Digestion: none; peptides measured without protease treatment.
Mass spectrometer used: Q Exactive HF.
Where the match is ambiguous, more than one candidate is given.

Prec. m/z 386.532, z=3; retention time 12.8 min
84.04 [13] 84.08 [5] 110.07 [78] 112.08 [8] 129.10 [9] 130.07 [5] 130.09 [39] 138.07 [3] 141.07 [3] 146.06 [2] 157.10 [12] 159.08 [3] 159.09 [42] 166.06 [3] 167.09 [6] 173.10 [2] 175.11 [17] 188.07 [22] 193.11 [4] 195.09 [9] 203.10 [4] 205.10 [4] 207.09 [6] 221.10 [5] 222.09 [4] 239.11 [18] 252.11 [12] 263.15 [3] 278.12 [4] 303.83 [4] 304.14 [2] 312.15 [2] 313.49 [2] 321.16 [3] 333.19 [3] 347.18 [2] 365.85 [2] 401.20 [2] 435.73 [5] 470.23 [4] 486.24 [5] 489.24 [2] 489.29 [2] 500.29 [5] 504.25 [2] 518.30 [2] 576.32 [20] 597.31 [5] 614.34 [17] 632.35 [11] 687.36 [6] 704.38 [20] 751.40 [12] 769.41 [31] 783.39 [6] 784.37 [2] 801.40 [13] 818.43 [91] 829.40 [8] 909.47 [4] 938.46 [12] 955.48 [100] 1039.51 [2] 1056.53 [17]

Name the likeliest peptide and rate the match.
{"TTHNQSRKW": "99%"}

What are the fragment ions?
- immonium Q-NH3, 84.04
- immonium K-NH3, 84.08
- immonium H, 110.07
- immonium W, 159.09
- a2, 175.11
- b2, 203.10
- y1, 205.10
- internal-TH-H2O, 221.10
- internal-TH, 239.11
- internal-HN, 252.11
- y2, 333.19
- y6-NH3²⁺, 401.20
- internal-NQSR, 486.24
- y3, 489.29
- internal-QSRK, 500.29
- y4, 576.32
- y5-NH3, 687.36
- y5, 704.38
- y6-NH3, 801.40
- y6, 818.43
- y7-NH3, 938.46
- y7, 955.48
- y8-NH3, 1039.51
- y8, 1056.53

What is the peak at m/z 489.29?
At m/z 489.29: y3, corresponding to the last 3 residues (RKW), charge 1+.